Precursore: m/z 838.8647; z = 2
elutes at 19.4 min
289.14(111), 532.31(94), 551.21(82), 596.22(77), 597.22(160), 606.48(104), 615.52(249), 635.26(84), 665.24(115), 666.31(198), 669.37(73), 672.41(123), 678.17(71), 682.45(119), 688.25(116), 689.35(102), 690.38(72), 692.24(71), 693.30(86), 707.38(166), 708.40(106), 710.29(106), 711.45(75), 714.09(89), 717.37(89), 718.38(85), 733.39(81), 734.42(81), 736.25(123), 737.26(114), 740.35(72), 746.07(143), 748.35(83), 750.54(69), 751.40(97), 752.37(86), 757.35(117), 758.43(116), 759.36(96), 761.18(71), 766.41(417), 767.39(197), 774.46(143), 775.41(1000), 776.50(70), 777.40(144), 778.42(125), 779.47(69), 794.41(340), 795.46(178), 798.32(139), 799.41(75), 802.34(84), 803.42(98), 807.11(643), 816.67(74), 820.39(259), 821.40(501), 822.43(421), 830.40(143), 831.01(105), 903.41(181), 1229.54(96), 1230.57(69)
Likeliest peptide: SVM(+15.99)NPNDHPHGGGEGR (confidence 0.99)
Theoretical neutral mass: 1675.7121 Da
Precursor mass error: +1.6 ppm
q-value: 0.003
Neutral mass: 1675.715 Da
Explained peaks: y6 (532.31); y7 (669.37); y8 (766.41); y9 (903.41); y12 (1229.54); y12^2 (615.52); y13^2 (672.41); y14^2 (746.07); b7 (774.46); y8-H2O (748.35); b7-NH3 (757.35); y8 M+1 (767.39); y12 M+1 (1230.57)

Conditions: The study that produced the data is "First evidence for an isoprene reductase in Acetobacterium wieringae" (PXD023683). Proteins were proteolysed with trypsin. These are HCD spectra acquired on Orbitrap Fusion Lumos. Expect fragment mass errors of up to 0.5 m/z.